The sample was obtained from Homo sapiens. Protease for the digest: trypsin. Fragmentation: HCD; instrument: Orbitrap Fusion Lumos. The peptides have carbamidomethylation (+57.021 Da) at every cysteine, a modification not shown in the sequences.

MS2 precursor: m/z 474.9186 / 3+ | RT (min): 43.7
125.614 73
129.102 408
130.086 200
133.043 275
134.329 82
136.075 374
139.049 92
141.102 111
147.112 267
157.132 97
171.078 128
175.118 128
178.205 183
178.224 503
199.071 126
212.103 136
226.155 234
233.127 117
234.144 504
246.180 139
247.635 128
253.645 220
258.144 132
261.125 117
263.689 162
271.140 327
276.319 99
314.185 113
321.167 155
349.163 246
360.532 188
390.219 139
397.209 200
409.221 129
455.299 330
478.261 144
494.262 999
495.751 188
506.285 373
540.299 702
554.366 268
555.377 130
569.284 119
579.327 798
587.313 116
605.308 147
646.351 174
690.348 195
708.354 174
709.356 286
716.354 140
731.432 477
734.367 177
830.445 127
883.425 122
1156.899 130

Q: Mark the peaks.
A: y4 494.26; y2 234.14; y1-18 129.10; imm. Y 136.08; b3 455.30; y6 709.36; imm. C(cam) 133.04; b4 554.37; y1 147.11; y1-17 130.09; y3 397.21; y4^2 247.64

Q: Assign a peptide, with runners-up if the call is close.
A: {"VK[GG]IVCSQPYSK": "firm"}

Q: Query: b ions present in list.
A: b3 and b4.

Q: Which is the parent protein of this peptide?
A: DNA repair protein XRCC1 (XRCC1, P18887), residues 128 to 138.

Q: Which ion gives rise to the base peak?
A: That peak, m/z 494.262, is y4: the last 4 residues (PYSK), charge 1+.

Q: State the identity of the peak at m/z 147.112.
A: For m/z 147.112, the assignment is y1: the last residue (K), charge 1+.